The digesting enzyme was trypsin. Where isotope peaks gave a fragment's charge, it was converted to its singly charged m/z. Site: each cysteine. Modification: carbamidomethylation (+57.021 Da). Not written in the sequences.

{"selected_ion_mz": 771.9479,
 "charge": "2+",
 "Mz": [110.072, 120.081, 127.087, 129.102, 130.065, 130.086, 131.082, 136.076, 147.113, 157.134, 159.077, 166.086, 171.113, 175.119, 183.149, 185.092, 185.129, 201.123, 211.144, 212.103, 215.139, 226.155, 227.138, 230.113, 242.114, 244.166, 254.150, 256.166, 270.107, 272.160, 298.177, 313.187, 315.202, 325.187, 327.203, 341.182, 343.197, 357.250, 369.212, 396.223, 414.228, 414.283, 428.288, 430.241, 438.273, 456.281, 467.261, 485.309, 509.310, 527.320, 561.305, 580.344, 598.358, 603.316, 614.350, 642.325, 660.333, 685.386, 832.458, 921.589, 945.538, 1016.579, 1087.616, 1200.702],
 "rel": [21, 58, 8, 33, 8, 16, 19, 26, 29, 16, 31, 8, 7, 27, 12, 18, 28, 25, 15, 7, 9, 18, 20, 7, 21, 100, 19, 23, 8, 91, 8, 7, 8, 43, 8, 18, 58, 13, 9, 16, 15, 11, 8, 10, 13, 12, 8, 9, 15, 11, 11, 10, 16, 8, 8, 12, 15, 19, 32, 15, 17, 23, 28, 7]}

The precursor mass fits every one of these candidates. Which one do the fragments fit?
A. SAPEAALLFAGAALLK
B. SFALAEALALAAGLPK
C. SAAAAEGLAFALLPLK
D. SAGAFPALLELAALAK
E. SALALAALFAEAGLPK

E fits best. Matched b and y ions: 2 for A, 5 for B, 4 for C, 2 for D and 17 for E.

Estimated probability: 98%
Peak labels:
120.081 → Imm-F
129.102 → y1-H2O
130.086 → y1-NH3
131.082 → a2
147.113 → y1
157.134 → internal-AL-CO
159.077 → b2
171.113 → internal-GL
183.149 → internal-LP-CO
185.129 → internal-AL
211.144 → internal-LP
226.155 → y2-H2O
227.138 → y2-NH3
244.166 → y2
254.150 → b3-H2O
256.166 → internal-ALA
272.160 → b3
315.202 → a4
325.187 → b4-H2O
327.203 → internal-ALAA
343.197 → b4
357.250 → y3
428.288 → a5
438.273 → b5-H2O
456.281 → b5
485.309 → y5
509.310 → b6-H2O
527.320 → b6
580.344 → b7-H2O
598.358 → b7
614.350 → y6
685.386 → y7
832.458 → y8
945.538 → y9
1016.579 → y10
1087.616 → y11
1200.702 → y12